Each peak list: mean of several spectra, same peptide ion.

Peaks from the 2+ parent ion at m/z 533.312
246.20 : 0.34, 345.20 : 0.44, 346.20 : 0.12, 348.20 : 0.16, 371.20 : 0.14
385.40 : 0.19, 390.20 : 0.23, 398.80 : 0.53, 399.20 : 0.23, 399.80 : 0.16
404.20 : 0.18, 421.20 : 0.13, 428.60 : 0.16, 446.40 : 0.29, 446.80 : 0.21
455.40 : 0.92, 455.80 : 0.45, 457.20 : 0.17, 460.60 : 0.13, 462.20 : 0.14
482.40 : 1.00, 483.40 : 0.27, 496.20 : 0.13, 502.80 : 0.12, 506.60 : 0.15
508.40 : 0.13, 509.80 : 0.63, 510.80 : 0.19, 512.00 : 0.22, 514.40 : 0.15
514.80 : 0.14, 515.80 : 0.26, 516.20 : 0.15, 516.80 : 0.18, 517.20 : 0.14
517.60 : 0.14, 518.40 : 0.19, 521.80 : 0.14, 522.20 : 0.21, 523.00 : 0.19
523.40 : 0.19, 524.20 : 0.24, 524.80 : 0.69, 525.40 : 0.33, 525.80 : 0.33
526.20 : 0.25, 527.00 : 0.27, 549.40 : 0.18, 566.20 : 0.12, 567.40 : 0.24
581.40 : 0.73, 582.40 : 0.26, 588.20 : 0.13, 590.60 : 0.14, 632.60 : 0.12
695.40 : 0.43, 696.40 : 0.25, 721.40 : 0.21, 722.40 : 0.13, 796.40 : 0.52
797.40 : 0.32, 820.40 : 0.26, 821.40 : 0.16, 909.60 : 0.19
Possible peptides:
* GVITNVHVAR (prob. 0.99)
Modified residues: none; Molecular formula: C46H80N16O13; Calculated mass: 1064.6091 Da; Explained intensity: 47%; Backbone bonds with an ion: 7 of 9; Order not fixed by the main ion series: G1-V2, A9-R10
Peak labels: [(246.20, "y2"), (345.20, "y3"), (348.20, "y6++"), (371.20, "b4"), (398.80, "y7++"), (455.40, "y8++"), (482.40, "y4"), (483.40, "y4 isotope"), (524.80, "precursor-H2O++"), (581.40, "y5"), (582.40, "y5 isotope"), (695.40, "y6"), (696.40, "y6 isotope"), (721.40, "b7"), (796.40, "y7"), (797.40, "y7 isotope"), (820.40, "b8"), (821.40, "b8 isotope"), (909.60, "y8")]

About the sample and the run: The sample material stems from Danio rerio. Fragmentation technique: CID. Fragment tolerance: 0.5 m/z.